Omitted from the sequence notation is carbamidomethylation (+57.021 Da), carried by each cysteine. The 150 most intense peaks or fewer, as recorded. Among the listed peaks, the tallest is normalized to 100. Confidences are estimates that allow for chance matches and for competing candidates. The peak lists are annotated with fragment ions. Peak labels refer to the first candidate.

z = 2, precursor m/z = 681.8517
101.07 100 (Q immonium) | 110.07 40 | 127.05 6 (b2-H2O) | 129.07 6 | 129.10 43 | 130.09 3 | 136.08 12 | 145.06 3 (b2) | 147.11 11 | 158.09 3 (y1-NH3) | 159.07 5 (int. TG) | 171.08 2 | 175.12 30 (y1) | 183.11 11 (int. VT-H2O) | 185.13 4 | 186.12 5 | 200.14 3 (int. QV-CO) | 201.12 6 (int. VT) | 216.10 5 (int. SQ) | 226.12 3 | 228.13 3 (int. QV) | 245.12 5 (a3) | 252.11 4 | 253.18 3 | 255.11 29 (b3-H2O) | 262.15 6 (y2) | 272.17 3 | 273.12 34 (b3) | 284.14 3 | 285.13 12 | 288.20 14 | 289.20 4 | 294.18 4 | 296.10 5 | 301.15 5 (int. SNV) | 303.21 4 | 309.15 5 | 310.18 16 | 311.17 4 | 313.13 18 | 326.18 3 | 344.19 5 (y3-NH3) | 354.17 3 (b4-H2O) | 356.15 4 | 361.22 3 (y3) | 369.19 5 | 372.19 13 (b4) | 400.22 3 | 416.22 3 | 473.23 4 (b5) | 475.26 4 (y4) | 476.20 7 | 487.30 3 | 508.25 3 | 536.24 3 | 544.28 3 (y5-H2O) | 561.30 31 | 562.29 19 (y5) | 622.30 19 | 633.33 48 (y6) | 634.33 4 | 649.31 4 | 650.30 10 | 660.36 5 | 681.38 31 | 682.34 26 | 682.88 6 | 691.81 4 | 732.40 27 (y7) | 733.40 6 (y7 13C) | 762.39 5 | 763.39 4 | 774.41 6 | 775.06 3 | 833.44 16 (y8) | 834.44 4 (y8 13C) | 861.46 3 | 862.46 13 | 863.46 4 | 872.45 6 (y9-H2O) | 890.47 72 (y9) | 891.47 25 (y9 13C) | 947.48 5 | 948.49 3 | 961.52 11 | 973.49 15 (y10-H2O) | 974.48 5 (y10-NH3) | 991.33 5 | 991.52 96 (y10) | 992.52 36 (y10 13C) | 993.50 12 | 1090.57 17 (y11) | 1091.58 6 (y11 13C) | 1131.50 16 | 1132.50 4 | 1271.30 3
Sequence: GSQVTGTVASNVSR
Reliability: confident
Chemical formula: C54H95N19O22
Precursor error: -0.8 ppm
Share of listed intensity explained: 58%
Cleavages seen: 12 of 13
Source protein: Elongator complex protein 1 (NCU01486, V5INF5)
Residues: 1182-1195
Species: Neurospora crassa
Order not fixed by the main ion series: G1-S2

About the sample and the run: Species sampled: Neurospora crassa. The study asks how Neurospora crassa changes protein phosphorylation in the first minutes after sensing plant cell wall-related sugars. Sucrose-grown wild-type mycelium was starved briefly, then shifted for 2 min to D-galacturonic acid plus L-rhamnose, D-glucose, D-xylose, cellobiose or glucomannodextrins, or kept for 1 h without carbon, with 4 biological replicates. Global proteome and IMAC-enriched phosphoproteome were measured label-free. The sample: strain: FGSC 2489; genotype: wild type; medium: Vogel's salts, pre-grown on 2% sucrose; treatment: glucomannodextrins; dose: 2 mM; time: 2 minute. Peptides were generated by digestion with trypsin. Note that the instrument was Q Exactive.